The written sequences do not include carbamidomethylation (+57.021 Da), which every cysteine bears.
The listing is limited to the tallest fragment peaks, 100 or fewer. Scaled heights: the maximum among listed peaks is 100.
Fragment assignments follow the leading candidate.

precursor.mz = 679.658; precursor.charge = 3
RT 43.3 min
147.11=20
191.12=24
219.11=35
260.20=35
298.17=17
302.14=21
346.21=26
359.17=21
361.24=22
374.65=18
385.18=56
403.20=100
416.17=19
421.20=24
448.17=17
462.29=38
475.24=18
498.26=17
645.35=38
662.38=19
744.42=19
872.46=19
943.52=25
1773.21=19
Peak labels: 147.11 = y(1) | 346.21 = y(4) | 475.24 = y(5) | 645.35 = y(7) | 744.42 = y(8) | 872.46 = y(9) | 943.52 = y(10) | 374.65 = b(7)++ | 448.17 = b(8)++
Sequences that fit:
- NHGHSTNM[Oxidation]QAAQVAVEAGAK | 0.90
Modifications: oxidation on M8; Calculated monoisotopic mass: 2035.9494 Da; Backbone bonds with an ion: 9 of 19; Taxon: Streptococcus pneumoniae

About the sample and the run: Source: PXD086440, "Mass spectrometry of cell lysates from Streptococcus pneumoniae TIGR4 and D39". Species listed for the study: Streptococcus pneumoniae TIGR4 and Streptococcus pneumoniae D39. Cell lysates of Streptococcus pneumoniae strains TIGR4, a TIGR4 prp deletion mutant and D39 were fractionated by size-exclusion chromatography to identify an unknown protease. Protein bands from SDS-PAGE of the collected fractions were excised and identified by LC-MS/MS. Proteins were digested with trypsin. Measured on Q Exactive HF.